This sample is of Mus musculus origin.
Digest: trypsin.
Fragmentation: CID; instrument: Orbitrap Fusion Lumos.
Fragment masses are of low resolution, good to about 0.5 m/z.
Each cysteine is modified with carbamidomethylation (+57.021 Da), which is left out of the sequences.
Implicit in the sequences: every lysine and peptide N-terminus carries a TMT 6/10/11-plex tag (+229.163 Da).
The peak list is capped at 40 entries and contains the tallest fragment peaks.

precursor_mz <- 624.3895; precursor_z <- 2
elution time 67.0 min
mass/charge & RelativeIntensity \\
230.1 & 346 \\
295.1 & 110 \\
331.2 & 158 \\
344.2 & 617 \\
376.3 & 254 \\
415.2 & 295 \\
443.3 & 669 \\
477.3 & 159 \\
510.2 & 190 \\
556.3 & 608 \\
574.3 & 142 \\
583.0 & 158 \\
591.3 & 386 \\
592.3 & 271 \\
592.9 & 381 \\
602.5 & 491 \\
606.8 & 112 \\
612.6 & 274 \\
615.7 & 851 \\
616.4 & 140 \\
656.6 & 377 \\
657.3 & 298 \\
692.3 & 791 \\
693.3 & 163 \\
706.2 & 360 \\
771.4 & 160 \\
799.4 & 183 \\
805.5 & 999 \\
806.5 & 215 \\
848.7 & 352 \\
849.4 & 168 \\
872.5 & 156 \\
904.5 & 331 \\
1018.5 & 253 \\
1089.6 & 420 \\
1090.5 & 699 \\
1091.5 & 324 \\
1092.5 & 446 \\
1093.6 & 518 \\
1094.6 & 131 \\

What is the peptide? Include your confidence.
#1 NVLTNTK (secure)

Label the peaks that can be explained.
376.3 (y1+); 477.3 (y2+); 591.3 (y3+); 692.3 (y4+); 805.5 (y5+); 904.5 (y6+); 344.2 (b1+); 443.3 (b2+); 556.3 (b3+); 771.4 (b5+); 872.5 (b6+); 574.3 (y3-NH3+); 415.2 (a2+); 615.7 (precursor-H2O++); 693.3 (y4+ M+1); 806.5 (y5+ M+1)